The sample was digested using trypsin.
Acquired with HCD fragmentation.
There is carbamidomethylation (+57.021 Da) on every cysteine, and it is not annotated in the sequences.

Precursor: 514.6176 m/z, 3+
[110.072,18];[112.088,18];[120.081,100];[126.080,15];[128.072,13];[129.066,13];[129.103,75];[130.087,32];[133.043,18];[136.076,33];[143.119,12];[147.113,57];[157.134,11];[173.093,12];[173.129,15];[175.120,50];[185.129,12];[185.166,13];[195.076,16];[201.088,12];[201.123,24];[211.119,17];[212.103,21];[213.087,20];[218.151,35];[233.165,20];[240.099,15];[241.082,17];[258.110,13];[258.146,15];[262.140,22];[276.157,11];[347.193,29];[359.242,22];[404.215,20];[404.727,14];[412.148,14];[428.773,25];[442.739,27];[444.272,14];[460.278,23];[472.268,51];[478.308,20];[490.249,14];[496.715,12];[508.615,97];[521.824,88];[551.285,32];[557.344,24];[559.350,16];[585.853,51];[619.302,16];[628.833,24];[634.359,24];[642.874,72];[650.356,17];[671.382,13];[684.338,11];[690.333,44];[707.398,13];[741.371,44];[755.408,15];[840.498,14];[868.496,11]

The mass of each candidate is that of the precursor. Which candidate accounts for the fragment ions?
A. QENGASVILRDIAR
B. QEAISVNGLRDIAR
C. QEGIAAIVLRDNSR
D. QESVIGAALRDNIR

The answer is A.

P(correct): 99%
Peak annotations:
112.088  imm R-NH3
175.120  y1
240.099  b2-H2O
241.082  b2-NH3
258.110  b2
258.146  internal ASV
359.242  y3
412.148  b4-NH3
428.773  y7++
478.308  y8++
508.615  precursor-H2O+++
521.824  y9++
557.344  y10++
585.853  y11++
634.359  y12-NH3++
642.874  y12++
707.398  y13++
Probably co-isolated: ARPFPDGLAEDIDK, 3+, precursor 515.26. Ions: y1 147.113, y2 262.140, b4 472.268, y4 490.249, y6 690.333, b7 741.371